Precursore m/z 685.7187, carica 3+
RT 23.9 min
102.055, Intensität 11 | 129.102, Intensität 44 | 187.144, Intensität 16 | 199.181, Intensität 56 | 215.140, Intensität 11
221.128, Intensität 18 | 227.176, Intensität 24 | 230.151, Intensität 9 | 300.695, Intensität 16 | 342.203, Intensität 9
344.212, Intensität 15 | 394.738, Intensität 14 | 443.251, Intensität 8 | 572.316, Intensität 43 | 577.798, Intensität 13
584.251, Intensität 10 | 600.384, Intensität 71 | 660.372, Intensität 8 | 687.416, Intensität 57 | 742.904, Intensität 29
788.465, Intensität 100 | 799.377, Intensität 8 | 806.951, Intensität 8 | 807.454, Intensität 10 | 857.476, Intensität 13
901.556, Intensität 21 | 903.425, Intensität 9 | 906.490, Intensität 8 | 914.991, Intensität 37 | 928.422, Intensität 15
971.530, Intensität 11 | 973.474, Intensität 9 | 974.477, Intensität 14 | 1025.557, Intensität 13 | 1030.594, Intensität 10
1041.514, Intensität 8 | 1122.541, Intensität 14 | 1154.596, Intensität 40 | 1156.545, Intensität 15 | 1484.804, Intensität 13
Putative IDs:
1) LLDTKPVEEEITSPSLRK (99%)
Modified residues: none
Formula: C90H155N23O31
Monoisotopic mass: 2054.1259 Da
Matched intensity: 79%
Backbone bonds with an ion: 10 of 17
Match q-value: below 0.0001
Protein match: Ribosomal RNA large subunit methyltransferase E (rlmE, Q6LZL8)
Protein positions: 219-236
Taxon: Methanococcus maripaludis
Order taken from the database: P6-E9, P14-K18
Peaks accounted for: 600.384 (y(5)) | 300.695 (y(5)(2+)) | 687.416 (y(6)) | 344.212 (y(6)(2+)) | 788.465 (y(7)) | 394.738 (y(7)(2+)) | 901.556 (y(8)) | 1030.594 (y(9)) | 1484.804 (y(13)) | 742.904 (y(13)(2+)) | 806.951 (y(14)(2+)) | 857.476 (y(15)(2+)) | 914.991 (y(16)(2+)) | 971.530 (y(17)(2+)) | 227.176 (b(2)) | 342.203 (b(3)) | 443.251 (b(4)) | 1025.557 (b(9)) | 1154.596 (b(10)) | 577.798 (b(10)(2+)) | 129.102 (y(1)-18) | 199.181 (a(2)) | 187.144 (internal IT-28) | 215.140 (internal IT) | 230.151 (internal TK) | 102.055 (Imm-E) | 807.454 (y(14)(2+) M+1)

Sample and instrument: The study covers Nitratidesulfovibrio vulgaris str. Hildenborough and Methanococcus maripaludis S2. Experimental condition: treatment: monoculture; material: whole cells; medium: CCMA medium, anaerobic, 37 °C; time: stationary phase. Digestion enzyme: trypsin. The instrument in this experiment was Orbitrap Exploris 480; ions were fragmented by HCD.